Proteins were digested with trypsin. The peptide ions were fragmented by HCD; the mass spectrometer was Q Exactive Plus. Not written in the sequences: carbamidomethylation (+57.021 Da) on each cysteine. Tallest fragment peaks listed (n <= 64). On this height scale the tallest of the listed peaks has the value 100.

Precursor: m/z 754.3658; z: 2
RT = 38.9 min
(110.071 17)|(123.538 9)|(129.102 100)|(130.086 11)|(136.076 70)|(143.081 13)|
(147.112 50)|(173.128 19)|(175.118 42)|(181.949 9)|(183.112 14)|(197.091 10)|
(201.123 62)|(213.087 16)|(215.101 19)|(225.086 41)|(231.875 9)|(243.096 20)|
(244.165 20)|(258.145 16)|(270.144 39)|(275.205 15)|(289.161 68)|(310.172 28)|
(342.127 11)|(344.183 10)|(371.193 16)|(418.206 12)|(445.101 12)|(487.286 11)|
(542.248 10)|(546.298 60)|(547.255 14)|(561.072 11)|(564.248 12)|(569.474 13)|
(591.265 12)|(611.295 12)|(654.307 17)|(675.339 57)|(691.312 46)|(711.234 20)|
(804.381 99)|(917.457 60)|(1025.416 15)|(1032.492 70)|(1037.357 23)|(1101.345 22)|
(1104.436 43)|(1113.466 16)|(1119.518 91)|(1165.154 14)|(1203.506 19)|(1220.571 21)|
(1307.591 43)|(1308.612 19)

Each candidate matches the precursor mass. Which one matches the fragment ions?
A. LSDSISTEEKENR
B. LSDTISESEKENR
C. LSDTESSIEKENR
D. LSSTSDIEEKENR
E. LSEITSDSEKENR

LSSTSDIEEKENR, candidate D. Matched b and y ions by option: 9 for A, 8 for B, 8 for C, 14 for D and 8 for E.

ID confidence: 0.99
Ion assignments:
a2 173.128
y1 175.118
b2-H2O 183.112
b2 201.123
int EK 258.145
b3-H2O 270.144
y2 289.161
b4-H2O 371.193
y3 418.206
y4 546.298
b6 591.265
y11 2+ 654.307
y5 675.339
y6 804.381
y7 917.457
y8 1032.492
y9 1119.518
y10 1220.571
y11 1307.591